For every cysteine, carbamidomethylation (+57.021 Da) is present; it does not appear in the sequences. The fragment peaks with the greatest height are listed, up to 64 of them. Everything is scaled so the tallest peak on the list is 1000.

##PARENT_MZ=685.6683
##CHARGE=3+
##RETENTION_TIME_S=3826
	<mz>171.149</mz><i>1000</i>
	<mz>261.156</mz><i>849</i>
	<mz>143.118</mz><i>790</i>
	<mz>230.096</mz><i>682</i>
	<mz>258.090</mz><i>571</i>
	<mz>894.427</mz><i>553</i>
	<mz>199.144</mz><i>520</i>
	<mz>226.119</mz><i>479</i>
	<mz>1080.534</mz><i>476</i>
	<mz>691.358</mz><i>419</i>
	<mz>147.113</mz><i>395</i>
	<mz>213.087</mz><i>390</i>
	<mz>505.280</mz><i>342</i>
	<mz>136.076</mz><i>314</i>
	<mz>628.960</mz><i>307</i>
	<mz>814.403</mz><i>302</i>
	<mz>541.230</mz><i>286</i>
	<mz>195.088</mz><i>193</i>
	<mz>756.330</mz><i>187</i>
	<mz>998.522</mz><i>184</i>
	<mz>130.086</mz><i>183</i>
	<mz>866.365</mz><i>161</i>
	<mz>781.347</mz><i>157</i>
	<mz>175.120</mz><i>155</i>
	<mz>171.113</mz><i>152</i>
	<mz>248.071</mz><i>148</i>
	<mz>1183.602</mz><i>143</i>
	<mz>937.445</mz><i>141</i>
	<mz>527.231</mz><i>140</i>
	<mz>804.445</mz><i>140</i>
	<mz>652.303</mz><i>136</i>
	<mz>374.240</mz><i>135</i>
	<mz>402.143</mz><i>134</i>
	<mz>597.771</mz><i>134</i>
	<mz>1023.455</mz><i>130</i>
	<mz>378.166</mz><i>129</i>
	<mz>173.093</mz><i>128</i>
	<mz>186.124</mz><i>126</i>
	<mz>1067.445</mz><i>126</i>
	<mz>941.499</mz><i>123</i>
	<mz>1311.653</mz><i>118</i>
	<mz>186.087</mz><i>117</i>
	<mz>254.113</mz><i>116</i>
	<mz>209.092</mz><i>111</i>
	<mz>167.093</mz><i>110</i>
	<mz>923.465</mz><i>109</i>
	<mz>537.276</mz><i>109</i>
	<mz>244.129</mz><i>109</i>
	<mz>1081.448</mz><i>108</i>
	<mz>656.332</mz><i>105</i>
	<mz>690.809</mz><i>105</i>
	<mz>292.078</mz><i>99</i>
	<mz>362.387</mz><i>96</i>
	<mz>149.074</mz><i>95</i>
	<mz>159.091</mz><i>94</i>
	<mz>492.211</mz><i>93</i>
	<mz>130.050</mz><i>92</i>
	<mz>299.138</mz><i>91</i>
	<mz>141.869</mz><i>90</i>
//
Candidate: AVPCSGATGAGQGHLWMINK (99%)
Theoretical neutral mass: 2053.9826 Da
Bond coverage: 13 of 19
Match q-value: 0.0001
From protein: HAT C-terminal dimerisation domain-containing protein (KK1_044500, A0A151QWC7)
Residues: 64-83
Protein's organism: Cajanus cajan
Precursor neutral mass: 2053.983 Da
Annotated peaks:
mz,ion
261.156,y(2)
143.118,a(2)
894.427,y(17)(2+)
691.358,y(5)
147.113,y(1)
505.280,y(4)
814.403,y(16)(2+)
998.522,y(8)
130.086,y(1)-17
171.113,b(2)
1183.602,y(10)
804.445,y(6)
374.240,y(3)
402.143,PCSG internal
941.499,y(7)
1311.653,y(12)
186.087,GAG internal
244.129,y(2)-17
656.332,y(12)(2+)
159.091,immonium W

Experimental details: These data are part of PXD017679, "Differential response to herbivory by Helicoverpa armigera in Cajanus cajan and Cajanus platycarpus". The specimen is from Cajanus cajan. Sample details: material: leaf. Cleavage enzyme: trypsin. The mass spectrometer was Q Exactive HF.